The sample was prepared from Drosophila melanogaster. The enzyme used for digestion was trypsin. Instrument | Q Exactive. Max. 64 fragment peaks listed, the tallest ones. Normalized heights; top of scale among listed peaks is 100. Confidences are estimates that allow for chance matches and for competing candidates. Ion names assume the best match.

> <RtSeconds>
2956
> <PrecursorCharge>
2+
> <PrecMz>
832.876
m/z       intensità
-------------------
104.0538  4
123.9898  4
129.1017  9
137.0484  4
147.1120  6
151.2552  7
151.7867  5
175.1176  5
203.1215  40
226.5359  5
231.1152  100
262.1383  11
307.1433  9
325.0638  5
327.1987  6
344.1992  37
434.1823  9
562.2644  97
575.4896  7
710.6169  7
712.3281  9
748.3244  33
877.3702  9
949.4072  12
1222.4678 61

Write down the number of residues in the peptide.
15 residues long.

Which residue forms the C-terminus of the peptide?
K, lysine.

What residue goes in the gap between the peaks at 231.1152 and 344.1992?
They sit 113.0840 apart, and that matches leucine or isoleucine (L/I) (residue mass 113.0841).

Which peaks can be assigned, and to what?
147.1120 (y1 +K) | 307.1433 (y2 +C(cam)) | 562.2644 (y5 +PGT) | 748.3244 (y7 +GE) | 877.3702 (y8 +E) | 1222.4678 (y11 +NC(cam)A) | 231.1152 (b2 +MV) | 344.1992 (b3 +I) | 129.1017 (y1-H2O) | 203.1215 (a2) | 327.1987 (internal IVN) | 104.0538 (imm(M))

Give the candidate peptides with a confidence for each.
MVIVNC(cam)AEGEPGTC(cam)K, near certain

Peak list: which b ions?
b2 and b3.

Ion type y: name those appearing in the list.
y1, y2, y5, y7, y8 and y11.